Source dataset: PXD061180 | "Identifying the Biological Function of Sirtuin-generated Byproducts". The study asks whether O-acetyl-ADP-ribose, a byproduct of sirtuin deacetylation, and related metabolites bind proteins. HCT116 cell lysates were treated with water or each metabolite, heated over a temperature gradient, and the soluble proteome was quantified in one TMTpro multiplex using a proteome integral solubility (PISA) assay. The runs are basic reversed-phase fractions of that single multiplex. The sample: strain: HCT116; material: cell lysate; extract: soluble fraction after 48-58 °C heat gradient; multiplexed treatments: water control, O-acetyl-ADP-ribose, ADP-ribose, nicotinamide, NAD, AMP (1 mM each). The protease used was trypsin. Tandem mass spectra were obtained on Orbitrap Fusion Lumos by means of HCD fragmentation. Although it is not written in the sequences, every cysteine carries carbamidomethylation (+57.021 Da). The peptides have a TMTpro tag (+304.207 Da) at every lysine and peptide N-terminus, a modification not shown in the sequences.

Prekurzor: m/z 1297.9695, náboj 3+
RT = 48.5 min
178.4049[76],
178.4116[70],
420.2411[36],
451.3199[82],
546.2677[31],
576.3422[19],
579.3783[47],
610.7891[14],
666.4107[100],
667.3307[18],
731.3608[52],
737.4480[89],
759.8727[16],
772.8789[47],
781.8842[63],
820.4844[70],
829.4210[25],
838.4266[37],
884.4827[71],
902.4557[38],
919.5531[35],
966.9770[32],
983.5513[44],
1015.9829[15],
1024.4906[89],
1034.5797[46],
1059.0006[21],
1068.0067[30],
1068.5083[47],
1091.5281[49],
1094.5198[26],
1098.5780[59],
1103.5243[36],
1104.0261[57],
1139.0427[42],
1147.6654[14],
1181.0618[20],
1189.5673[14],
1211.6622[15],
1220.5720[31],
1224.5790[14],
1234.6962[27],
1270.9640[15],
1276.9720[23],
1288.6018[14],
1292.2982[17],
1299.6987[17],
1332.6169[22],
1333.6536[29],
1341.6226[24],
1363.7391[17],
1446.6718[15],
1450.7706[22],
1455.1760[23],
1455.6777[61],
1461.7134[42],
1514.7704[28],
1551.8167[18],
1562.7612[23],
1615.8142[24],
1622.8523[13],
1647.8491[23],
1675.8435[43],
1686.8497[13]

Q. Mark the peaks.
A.
ion	m/z
y1 +K	451.32
y2 +Q	579.38
y3 +S	666.41
y4 +A	737.45
y5 +M[+15.9949]	884.48
y6 +V	983.55
y7 +D	1098.58
y8 +L	1211.66
y11 +SES	1514.77
y12 +T	1615.81
y13 +A	1686.85
b1 +D	420.24
b2 +R	576.34
b7	1091.53
b7++	546.27
b8 +E	1220.57
b8++	610.79
b9 +L	1333.65
b9++	667.33
b10 +Q	1461.71
b10++	731.36
b11 +T	1562.76
b11++	781.88
b12 +I	1675.84
b12++	838.43
b13++ +Q	902.46
b14++ +E	966.98
b15++ +D	1024.49
b16++ +S	1068.01
b17++ +A	1103.52
b18++ +A	1139.04
b19++ +T	1189.57
b24++	1455.18
y5-CH4SO	820.48
y6-CH4SO	919.55
y7-CH4SO	1034.58
y8-CH4SO	1147.67
y9-CH4SO	1234.70
y10-CH4SO	1363.74
y11-CH4SO	1450.77
y12-CH4SO	1551.82
y13-CH4SO	1622.85
b11-H2O++	772.88
b12-H2O++	829.42
b15-NH3++	1015.98
b16-H2O++	1059.00
b17-H2O++	1094.52
b19-NH3++	1181.06
b20-NH3++	1224.58
b21-H2O++	1288.60
b22-NH3++	1332.62
b24-NH3++	1446.67
a12	1647.85
precursor-NH3+++	1292.30
b16++ 13C	1068.51
b17++ 13C	1104.03
b24++ 13C	1455.68

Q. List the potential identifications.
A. DRPSESDELQTIQEDSAATSESLDVM[+15.9949]ASQK
Estimated confidence: very high

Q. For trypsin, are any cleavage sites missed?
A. No missed sites.